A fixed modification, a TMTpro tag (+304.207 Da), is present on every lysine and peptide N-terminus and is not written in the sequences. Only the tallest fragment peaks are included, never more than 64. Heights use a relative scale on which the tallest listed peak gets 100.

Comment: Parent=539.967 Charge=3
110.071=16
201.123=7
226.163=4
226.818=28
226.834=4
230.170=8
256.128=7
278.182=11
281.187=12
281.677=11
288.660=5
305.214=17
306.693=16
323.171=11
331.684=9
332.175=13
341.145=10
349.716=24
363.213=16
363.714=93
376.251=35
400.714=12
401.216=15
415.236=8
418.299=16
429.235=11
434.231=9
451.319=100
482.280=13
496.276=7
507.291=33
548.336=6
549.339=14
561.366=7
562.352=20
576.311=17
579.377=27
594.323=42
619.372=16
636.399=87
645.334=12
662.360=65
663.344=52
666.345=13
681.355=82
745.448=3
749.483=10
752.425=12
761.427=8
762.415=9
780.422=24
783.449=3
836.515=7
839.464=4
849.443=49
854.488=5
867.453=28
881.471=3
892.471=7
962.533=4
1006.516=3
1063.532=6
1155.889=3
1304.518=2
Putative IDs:
1) LHGNMVPLNYR 99%
Elemental formula: C66[13C]7H117N19[15N]2O18S
Calculated mass: 1616.8782 Da
Assigned peaks:
m/z 363.714: b4²⁺
m/z 662.360: y5
m/z 305.214: intact tag
m/z 110.071: immonium H
m/z 418.299: b1
m/z 306.693: b3²⁺
m/z 645.334: y5-NH3
m/z 323.171: y5-NH3²⁺
m/z 429.235: b5²⁺
m/z 278.182: b2²⁺
m/z 331.684: y5²⁺
m/z 761.427: y6
m/z 892.471: y7
m/z 1063.532: y9
m/z 1006.516: y8

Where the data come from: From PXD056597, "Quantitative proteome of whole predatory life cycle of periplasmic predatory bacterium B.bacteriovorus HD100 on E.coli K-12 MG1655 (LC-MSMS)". Organism of origin: Bdellovibrio bacteriovorus HD100. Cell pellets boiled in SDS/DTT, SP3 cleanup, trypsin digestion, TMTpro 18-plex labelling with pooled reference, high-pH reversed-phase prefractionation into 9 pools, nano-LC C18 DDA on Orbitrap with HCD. The sample: strain: HD100 and K-12 MG1655; material: cell pellet; genotype: wild type; medium: Ca/HEPES buffer. The proteins had been digested by trypsin. Instrument | Orbitrap Fusion Lumos.